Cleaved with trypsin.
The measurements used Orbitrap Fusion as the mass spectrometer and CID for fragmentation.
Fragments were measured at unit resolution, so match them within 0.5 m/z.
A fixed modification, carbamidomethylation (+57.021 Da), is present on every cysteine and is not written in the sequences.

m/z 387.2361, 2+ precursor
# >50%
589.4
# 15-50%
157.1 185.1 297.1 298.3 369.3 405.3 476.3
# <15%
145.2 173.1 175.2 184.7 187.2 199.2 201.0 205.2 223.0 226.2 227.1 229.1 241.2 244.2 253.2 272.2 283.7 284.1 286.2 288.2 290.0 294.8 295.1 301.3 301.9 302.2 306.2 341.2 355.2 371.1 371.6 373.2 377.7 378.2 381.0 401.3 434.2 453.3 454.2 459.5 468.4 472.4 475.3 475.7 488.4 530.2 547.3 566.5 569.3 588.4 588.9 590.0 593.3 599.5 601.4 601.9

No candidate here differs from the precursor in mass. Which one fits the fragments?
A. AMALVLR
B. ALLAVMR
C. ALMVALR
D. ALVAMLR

ALLAVMR, labeled B. b and y ion matches: 4 for A, 11 for B, 6 for C and 8 for D.

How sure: 0.95
Annotated peaks: 157.1 a2 or y1-H2O; 175.2 y1; 185.1 b2; 295.1 y5 2+; 298.3 b3; 306.2 y2; 369.3 b4; 405.3 y3; 468.4 b5; 476.3 y4; 589.4 y5; 599.5 b6